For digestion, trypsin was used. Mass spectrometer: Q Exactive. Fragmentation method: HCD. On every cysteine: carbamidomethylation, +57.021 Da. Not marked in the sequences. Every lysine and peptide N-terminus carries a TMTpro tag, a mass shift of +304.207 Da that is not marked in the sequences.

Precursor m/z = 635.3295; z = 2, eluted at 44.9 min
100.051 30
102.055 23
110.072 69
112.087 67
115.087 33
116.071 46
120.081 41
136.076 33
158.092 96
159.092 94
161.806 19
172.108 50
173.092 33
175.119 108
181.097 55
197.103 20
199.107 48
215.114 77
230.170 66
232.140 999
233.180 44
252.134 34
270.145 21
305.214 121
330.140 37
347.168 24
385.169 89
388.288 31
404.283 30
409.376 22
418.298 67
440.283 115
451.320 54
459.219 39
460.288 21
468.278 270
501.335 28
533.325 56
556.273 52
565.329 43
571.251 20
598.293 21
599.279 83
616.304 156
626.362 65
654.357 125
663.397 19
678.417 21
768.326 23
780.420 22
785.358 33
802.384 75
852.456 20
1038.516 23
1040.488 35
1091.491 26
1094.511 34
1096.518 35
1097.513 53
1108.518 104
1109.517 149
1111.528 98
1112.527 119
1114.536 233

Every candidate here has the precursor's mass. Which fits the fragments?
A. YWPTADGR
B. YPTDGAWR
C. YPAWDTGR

Pick A, YWPTADGR. b and y ions matched in the spectrum: 9 for A, 4 for B and 6 for C.

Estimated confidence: 99%
Explained peaks: {"y2+": 232.140, "b1+": 468.278, "y6+": 616.304, "b2+": 654.357, "tag ion": 305.214, "a1+": 440.283, "y1+": 175.119, "y1-NH3+": 158.092, "W immonium": 159.092, "internal PTAD": 385.169, "y6-NH3+": 599.279, "y2-NH3+": 215.114, "y7+": 802.384, "R-NH3 immonium": 112.087, "a2+": 626.362, "internal PT-H2O": 181.097, "internal PT": 199.107, "y3-NH3+": 330.140, "internal PTA-H2O": 252.134, "y7-NH3+": 785.358, "Y immonium": 136.076, "internal TA": 173.092, "y3+": 347.168, "b6+": 1038.516, "y6-H2O+": 598.293, "internal PTA": 270.145, "b4+": 852.456}